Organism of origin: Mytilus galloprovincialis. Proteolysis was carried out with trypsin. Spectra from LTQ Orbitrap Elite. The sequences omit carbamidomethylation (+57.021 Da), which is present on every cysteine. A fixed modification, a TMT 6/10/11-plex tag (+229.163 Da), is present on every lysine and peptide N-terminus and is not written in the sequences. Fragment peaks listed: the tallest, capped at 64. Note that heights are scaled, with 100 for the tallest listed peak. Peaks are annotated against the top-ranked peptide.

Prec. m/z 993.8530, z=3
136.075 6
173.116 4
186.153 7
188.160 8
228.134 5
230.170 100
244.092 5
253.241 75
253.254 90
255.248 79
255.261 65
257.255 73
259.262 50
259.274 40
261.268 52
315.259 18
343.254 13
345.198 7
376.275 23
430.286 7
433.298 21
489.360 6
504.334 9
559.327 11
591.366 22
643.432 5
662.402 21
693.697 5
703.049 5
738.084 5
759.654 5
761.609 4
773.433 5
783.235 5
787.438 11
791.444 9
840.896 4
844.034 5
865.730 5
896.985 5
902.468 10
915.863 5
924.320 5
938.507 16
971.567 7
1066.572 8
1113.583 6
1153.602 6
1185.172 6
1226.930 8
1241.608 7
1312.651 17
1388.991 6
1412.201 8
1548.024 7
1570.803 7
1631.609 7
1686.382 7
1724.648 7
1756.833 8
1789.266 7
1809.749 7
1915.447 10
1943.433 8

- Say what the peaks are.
  y(1) at 376.28, y(2) at 433.30, y(3) at 504.33, y(4) at 591.37, y(5) at 662.40, y(6) at 791.44, y(7) at 938.51, y(8) at 1066.57, y(9) at 1153.60, b(1) at 343.25, b(2) at 430.29, b(3) at 559.33, b(5) at 787.44, b(6) at 902.47, y(6)-H2O at 773.43, b(9)-NH3 at 1241.61, b(10)-NH3 at 1312.65, a(1) at 315.26, tag ion at 230.17

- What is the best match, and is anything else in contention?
  ISELDDRAEALQQGASQFEASAGK
Confidence: 0.99